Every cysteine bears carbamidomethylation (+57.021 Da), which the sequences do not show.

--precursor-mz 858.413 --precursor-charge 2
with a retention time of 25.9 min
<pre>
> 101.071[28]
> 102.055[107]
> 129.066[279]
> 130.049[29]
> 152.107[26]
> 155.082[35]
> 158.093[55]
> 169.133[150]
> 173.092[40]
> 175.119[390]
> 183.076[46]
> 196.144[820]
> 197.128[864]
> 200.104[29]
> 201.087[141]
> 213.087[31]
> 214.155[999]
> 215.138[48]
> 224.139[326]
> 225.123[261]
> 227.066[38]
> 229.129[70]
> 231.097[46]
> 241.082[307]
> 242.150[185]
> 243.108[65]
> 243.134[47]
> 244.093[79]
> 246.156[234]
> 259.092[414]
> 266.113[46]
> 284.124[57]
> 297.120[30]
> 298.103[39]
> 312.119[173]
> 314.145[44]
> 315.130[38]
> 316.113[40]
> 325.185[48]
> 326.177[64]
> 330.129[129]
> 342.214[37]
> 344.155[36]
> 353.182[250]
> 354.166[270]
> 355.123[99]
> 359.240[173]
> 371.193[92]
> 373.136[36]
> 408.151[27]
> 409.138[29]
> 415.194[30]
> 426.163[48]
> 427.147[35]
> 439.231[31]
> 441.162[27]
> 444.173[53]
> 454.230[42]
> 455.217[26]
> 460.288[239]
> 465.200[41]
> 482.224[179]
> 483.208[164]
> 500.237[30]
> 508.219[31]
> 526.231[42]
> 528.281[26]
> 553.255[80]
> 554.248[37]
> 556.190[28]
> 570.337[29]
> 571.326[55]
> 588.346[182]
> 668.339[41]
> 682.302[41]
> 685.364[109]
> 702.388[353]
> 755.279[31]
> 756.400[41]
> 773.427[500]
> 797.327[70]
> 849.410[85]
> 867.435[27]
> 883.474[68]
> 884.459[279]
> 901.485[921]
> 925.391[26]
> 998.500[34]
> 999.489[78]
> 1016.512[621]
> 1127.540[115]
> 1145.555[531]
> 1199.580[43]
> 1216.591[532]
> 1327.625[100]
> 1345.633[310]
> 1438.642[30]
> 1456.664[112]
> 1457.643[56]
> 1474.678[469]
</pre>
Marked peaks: y1 +R (175.119), y2 +A (246.156), y3 +L (359.240), y4 +T (460.288), y5 +Q (588.346), y6 +N (702.388), y7 +A (773.427), y8 +Q (901.485), y9 +D (1016.512), y10 +E (1145.555), y11 +A (1216.591), y12 +E (1345.633), y13 +E (1474.678), b2 +QI (242.150), b3 +E (371.193), b4 +E (500.237), y1-NH3 (158.093), y2-NH3 (229.129), y3-NH3 (342.214), y5-H2O (570.337), y5-NH3 (571.326), y6-NH3 (685.364), y7-NH3 (756.400), y8-H2O (883.474), y8-NH3 (884.459), y9-H2O (998.500), y9-NH3 (999.489), y10-H2O (1127.540), y12-H2O (1327.625), y13-H2O (1456.664), y13-NH3 (1457.643), b2-H2O (224.139), b2-NH3 (225.123), b3-H2O (353.182), b3-NH3 (354.166), b4-H2O (482.224), b4-NH3 (483.208), b5-NH3 (554.248), b6-H2O (682.302), b7-H2O (797.327), b8-H2O (925.391), a1 (101.071), a2 (214.155), precursor-H2O(2+) (849.410), internal EA-CO (173.092), internal EA-H2O (183.076), internal TL-H2O (197.128), internal QA (200.104), internal EA (201.087), internal TL (215.138), internal EE-CO (231.097), internal EE-H2O (241.082), internal NQ (243.108), internal IE (243.134), internal DQ (244.093), internal EE (259.092), internal AED-H2O (298.103), internal EEA-H2O (312.119), internal QAN (314.145), internal DQA (315.130), internal AED (316.113), internal EEA (330.129), internal NQT (344.155), internal EDQ-H2O (355.123), internal EDQ (373.136), internal ANQT (415.194), internal AEDQ (444.173), imm. E (102.055)
Sequence: QIEEAEDQANQTLAR
Probability: 99%
Could also be: nothing close
Elemental formula: C69H114N22O29
Precursor neutral mass: 1714.811 Da
Order not fixed by the main ion series: Q1-I2

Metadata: Conditions of this sample: run type: standard. Precursors were fragmented using HCD. These are synthetic peptides, not a digest.